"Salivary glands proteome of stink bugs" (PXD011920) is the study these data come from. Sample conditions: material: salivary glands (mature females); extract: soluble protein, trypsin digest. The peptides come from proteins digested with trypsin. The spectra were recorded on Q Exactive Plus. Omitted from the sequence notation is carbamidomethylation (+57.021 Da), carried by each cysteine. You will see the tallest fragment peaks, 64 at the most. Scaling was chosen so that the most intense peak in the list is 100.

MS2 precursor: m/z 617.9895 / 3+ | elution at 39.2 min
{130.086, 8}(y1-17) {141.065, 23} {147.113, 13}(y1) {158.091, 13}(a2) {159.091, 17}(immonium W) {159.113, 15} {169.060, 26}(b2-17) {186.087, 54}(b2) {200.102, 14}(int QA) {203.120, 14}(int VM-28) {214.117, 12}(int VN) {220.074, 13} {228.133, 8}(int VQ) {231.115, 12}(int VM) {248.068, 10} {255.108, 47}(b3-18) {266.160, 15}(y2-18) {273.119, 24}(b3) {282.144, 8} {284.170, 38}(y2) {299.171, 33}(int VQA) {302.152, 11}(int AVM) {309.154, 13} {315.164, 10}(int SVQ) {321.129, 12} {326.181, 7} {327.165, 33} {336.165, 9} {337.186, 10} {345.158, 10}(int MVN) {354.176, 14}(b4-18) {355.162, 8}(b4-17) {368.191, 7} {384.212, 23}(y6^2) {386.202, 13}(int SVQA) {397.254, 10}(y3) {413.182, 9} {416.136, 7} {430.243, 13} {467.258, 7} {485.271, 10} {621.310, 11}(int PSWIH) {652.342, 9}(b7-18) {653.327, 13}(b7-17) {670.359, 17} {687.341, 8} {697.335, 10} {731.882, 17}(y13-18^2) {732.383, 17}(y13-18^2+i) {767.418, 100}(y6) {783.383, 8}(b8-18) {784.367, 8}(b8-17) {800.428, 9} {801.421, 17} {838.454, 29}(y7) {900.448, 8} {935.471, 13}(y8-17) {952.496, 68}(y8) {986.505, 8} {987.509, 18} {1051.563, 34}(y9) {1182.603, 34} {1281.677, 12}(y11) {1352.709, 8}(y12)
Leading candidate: ANSVQAVMVNAPSWIHK
Confidence in the match: 0.99
Formula: C82H130N24O23S
Precursor mass error: +0.3 ppm
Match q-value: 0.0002
Residues whose order the peaks leave open: A1-N2, V4-Q5, V7-M8, P12-W14